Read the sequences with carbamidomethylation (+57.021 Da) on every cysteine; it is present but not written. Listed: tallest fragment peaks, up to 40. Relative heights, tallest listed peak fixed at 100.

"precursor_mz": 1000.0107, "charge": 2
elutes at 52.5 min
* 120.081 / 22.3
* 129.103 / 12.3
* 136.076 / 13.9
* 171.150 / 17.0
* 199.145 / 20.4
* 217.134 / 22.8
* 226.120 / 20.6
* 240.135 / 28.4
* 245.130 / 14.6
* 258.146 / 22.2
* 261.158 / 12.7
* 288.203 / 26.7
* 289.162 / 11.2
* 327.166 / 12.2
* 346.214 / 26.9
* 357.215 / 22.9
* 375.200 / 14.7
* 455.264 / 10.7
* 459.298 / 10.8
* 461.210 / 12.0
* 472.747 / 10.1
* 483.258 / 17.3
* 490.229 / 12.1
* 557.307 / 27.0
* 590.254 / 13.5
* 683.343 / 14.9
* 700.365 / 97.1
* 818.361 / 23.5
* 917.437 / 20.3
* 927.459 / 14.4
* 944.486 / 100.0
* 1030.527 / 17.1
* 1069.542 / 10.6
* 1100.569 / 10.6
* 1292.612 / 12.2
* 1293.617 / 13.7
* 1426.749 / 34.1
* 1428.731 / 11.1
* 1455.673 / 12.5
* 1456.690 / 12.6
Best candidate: TVVLCPQTGVPFPLDNNK (high, 90%)
Modified residues: only the fixed ones
Explained intensity: 52%
Protein: Interleukin-17 receptor B (IL17RB, Q9NRM6)
Location: 267-284
Organism: Homo sapiens
Observed mass: 1998.007 Da
Identified fragments: 261.158 is y2, 375.200 is y3, 490.229 is y4, 700.365 is y6, 944.486 is y8, 1100.569 is y10, 1426.749 is y13, 129.103 is y1-H2O, 683.343 is y6-NH3, 927.459 is y8-NH3, 240.135 is TGV-H2O internal, 258.146 is TGV internal, 327.166 is PQT internal, 455.264 is PFPL internal, 483.258 is PQTGV internal, 120.081 is immonium F

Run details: This one is from Homo sapiens. Precursors were fragmented using HCD.